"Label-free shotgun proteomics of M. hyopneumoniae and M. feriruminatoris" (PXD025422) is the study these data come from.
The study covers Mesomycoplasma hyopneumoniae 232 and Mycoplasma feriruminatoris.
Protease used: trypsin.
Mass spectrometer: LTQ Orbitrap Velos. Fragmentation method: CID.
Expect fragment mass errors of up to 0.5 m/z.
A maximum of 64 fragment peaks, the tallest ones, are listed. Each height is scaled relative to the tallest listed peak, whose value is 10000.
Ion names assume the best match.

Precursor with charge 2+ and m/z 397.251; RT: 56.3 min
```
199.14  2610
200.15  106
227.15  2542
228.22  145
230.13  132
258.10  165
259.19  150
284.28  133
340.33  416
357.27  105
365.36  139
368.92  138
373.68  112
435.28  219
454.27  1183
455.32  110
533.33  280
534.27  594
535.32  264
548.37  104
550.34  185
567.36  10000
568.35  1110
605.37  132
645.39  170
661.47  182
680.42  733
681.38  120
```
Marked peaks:
y4 454.27
y5 567.36
y6 680.42
b2 227.15
b3 340.33
a2 199.14
y4 isotope 455.32
y5 isotope 568.35
y6 isotope 681.38
Putative IDs:
#1 ILIAHLN 99%
Modifications: none
Chemical formula: C37H64N10O9
Share of listed intensity explained: 84%
Cleavages seen: 3 of 6
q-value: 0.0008
Measured neutral mass: 792.487 Da